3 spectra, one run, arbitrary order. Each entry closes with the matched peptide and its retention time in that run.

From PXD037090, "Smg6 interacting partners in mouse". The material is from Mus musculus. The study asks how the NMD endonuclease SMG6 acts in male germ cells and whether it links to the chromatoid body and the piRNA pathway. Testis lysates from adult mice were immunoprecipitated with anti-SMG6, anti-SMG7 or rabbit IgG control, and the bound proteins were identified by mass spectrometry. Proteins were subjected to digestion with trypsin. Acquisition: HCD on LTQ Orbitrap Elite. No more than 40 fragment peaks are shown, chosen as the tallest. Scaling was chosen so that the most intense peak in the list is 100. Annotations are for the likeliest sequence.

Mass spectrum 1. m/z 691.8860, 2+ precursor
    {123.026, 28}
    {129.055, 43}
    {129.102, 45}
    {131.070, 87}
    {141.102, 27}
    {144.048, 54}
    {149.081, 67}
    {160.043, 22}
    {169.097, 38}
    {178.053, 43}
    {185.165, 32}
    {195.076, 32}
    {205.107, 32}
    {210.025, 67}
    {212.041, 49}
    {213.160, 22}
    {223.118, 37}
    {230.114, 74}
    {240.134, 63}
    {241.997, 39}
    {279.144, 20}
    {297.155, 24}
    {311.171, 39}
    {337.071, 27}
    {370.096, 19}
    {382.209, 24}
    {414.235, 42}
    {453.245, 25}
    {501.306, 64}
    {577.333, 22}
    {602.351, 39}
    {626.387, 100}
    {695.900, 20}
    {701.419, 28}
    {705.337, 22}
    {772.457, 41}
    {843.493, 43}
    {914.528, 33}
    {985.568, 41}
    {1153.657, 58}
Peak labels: y1-H2O+ at 129.10, b2+ at 230.11, internal PAA at 240.13, internal QPA at 297.16, internal PAAA at 311.17, internal PAAAA at 382.21, internal PAAAAA at 453.25, y5+ at 501.31, y13++ at 577.33, y6+ at 602.35, y7+ at 701.42, y8+ at 772.46, y9+ at 843.49, y10+ at 914.53, y11+ at 985.57, y13+ at 1153.66
Proposed sequence: TQPAAAAAVTPVSAK
Conf.: 0.99
Lower-ranked matches: none
RT: 12.1 min

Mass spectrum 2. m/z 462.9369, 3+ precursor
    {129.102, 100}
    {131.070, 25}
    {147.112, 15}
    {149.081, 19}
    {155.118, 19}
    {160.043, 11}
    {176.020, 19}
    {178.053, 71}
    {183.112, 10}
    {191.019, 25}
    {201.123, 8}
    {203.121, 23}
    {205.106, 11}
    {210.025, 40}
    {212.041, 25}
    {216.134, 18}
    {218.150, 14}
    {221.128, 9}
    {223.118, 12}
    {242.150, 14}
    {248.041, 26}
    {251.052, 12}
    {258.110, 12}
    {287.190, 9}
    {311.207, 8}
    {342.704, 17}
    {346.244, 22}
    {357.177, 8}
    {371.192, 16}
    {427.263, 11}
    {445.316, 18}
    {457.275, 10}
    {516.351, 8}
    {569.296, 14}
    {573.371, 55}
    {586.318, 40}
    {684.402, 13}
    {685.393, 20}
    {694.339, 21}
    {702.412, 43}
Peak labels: y1-H2O+ at 129.10, y1+ at 147.11, y2-NH3+ at 201.12, b2+ at 216.13, y2+ at 218.15, internal EGA at 258.11, y6++ at 287.19, b3-H2O+ at 311.21, y7-H2O++ at 342.70, y3+ at 346.24, internal QEV at 357.18, internal LQE at 371.19, y4+ at 445.32, b4+ at 457.28, y5+ at 516.35, b5-NH3+ at 569.30, y6+ at 573.37, b5+ at 586.32, y7-H2O+ at 684.40, b6+ at 685.39, y7+ at 702.41
Proposed sequence: SKLQEVEGAVKAK
Conf.: 0.99
Lower-ranked matches: none
RT: 12.2 min

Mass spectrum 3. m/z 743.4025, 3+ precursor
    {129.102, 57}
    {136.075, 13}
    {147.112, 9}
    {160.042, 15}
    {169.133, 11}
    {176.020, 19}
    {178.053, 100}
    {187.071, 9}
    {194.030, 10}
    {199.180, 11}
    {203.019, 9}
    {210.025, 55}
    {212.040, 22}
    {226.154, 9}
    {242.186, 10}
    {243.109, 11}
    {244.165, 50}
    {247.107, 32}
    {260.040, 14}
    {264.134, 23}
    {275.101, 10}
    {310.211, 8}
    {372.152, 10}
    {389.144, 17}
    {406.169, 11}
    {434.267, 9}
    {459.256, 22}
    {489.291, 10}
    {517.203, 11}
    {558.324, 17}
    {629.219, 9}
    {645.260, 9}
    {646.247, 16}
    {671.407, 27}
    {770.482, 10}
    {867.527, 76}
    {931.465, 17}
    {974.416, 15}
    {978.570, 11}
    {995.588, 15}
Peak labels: y1-H2O+ at 129.10, immonium Y at 136.08, y1+ at 147.11, y2-H2O+ at 226.15, internal LK at 242.19, internal NQ at 243.11, y2+ at 244.17, a2+ at 264.13, b2-NH3+ at 275.10, internal PVL at 310.21, internal NQE at 372.15, b3-NH3+ at 389.14, b3+ at 406.17, y8++ at 434.27, y4+ at 459.26, y9-H2O++ at 489.29, b4-NH3+ at 517.20, y5+ at 558.32, b5-H2O+ at 645.26, b5-NH3+ at 646.25, y6+ at 671.41, y7+ at 770.48, y8+ at 867.53, b8-H2O+ at 974.42, y9+ at 995.59
Proposed sequence: QYNQEITDLKQPVLVSQPK
Conf.: 0.99
Lower-ranked matches: none
RT: 19.2 min